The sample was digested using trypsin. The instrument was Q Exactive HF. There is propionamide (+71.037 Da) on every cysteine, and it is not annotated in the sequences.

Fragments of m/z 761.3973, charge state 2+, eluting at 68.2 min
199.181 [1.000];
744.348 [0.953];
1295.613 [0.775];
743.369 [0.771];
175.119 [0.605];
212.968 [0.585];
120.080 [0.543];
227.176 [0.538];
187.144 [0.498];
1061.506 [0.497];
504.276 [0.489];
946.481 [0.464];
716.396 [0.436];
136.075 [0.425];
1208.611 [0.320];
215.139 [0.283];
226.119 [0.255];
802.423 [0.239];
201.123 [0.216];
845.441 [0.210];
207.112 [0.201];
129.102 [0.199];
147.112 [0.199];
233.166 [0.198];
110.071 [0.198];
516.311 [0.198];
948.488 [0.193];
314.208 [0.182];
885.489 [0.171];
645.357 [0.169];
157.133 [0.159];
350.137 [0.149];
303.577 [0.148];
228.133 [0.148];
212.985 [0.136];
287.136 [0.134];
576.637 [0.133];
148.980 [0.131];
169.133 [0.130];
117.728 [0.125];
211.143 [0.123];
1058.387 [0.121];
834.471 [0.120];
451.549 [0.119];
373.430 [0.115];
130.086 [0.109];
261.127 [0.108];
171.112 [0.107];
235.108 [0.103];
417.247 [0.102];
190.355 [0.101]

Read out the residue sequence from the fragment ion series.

Charge 2+ and m/z 761.3973 put the neutral mass of the precursor at 1520.780 Da.

y series (read from the C-terminus; start 19.018, water plus a proton):
y1 175.119: +156.101 = R
y3 417.247: +242.128 = a gap that fits E + L/I, or K + N (order open)
y4 516.311: +99.064 = V
y5 645.357: +129.046 = E
y6 716.396: +71.039 = A
y7 845.441: +129.045 = E
y8 946.481: +101.040 = T
y9 1061.506: +115.025 = D
y11 1295.613: +234.107 = a gap that fits A + Y, or F + S, or H + P (order open)
Step from the last y ion to MH+: 226.17 = maybe L/I + L/I

b ladder from the N-terminus, baseline proton = 1.007:
b2 227.176: +226.169 = maybe L/I + L/I
b3 314.208: +87.032 = S

b 314.208 plus y 1061.506 differs from the neutral mass plus two protons by 147.08 = F

From these steps alone: [226.169 Da]SFDTEAEV[242.128 Da]R.

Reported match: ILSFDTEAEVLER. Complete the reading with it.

- IL: calculated 226.168, observed 226.169
- LE: calculated 242.127, observed 242.128
Total: 1520.772 Da calculated, 1520.780 Da from the precursor.

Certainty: 99%
Explained peaks:
y1 175.12
y3 417.25
y4 516.31
y5 645.36
y6 716.40
y7 845.44
y8 946.48
y9 1061.51
y11 1295.61
b2 227.18
b3 314.21
y2-NH3 287.14
a2 199.18
int LS 201.12
int SF-CO 207.11
int SF 235.11
int SFD 350.14
F immonium 120.08